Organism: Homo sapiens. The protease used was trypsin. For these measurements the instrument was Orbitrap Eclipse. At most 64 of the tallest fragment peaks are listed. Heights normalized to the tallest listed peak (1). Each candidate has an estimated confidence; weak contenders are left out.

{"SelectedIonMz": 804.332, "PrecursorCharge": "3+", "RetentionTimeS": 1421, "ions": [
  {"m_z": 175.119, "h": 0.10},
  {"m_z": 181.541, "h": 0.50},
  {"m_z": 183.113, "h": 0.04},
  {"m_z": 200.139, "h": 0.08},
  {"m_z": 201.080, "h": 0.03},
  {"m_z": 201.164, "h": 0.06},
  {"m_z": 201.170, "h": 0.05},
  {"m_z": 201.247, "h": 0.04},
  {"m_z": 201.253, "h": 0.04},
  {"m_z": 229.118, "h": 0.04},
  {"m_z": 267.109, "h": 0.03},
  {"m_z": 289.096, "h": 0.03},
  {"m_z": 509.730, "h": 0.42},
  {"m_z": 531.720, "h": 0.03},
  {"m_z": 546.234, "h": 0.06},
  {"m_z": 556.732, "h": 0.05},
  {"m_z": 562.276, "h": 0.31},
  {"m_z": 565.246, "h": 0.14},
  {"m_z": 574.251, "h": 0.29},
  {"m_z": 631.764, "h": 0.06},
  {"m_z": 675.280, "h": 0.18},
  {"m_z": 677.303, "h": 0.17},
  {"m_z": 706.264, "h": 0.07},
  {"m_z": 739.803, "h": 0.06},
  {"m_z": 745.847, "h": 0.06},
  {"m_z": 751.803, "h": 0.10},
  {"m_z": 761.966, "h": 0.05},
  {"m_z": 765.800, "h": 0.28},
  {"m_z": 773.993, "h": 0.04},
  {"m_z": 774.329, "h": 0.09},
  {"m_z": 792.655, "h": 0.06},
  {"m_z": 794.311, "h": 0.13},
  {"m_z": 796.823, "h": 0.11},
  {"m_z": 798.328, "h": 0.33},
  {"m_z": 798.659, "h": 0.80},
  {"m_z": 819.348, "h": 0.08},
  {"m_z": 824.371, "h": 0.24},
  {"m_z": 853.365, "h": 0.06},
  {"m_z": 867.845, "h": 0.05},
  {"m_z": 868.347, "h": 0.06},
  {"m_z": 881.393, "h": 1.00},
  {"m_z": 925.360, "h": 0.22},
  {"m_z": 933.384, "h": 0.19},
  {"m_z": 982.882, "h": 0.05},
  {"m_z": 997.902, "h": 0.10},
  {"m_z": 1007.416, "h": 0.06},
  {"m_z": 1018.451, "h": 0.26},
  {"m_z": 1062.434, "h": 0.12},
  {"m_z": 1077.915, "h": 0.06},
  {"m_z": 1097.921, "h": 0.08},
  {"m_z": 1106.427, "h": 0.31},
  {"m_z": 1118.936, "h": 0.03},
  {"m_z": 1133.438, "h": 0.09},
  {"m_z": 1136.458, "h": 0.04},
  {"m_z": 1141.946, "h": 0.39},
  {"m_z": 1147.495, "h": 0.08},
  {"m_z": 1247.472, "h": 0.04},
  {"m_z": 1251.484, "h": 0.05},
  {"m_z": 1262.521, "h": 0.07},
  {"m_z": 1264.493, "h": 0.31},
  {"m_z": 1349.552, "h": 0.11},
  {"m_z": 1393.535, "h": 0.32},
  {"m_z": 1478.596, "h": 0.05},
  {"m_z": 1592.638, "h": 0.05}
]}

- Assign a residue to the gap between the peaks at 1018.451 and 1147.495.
  Gap of 129.044 observed, consistent with residue mass 129.043 for glutamate (E).

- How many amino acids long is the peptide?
  Number of residues: 20.

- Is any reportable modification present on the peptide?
  Yes, the peptide is modified: carbamidomethylation on C4, carbamidomethylation on C6 and carbamidomethylation on C18.

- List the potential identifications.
  KAGC(+57.02)EC(+57.02)LNESDEHGFDNC(+57.02)LR [99%]

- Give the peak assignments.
  y_1 175.119, b_2-NH3 183.113, b_2 200.139, int. EH 267.109, int. AGC(+57.02) 289.096, y_8 2+ 509.730, b_9 2+ 531.720, b_5 546.234, y_4 562.276, y_9-H2O 2+ 565.246, y_9 2+ 574.251, y_10 2+ 631.764, y_11 2+ 675.280, y_5 677.303, b_6 706.264, y_12 2+ 739.803, b_13 2+ 765.800, b_14 2+ 794.311, y_13 2+ 796.823, parent-H2O 3+ 798.328, parent-NH3 3+ 798.659, b_7 819.348, y_6 824.371, y_14 2+ 853.365, b_15 2+ 867.845, b_15 2+ isotope 868.347, y_7 881.393, b_16 2+ 925.360, b_8 933.384, y_16 2+ 997.902, y_8 1018.451, b_9 1062.434, y_17 2+ 1077.915, y_18-NH3 2+ 1097.921, y_18 2+ 1106.427, b_19 2+ 1118.936, y_19-NH3 2+ 1133.438, y_19 2+ 1141.946, y_9 1147.495, b_11-NH3 1247.472, y_10 1262.521, b_11 1264.493, y_11 1349.552, b_12 1393.535, y_12 1478.596, y_13 1592.638

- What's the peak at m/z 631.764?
  m/z 631.764, ion y_10 2+, the last 10 residues (DEHGFDNCLR), charge 2+.

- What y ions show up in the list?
  y1, y4, y5, y6, y7, y8, y9, y10, y11, y12, y13, y14, y16, y17, y18 and y19.

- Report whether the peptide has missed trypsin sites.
  Missed cleavage count: 1; located after K1.

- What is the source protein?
  Thioredoxin-like protein 1 (TXNL1, O43396), residues 132 to 151.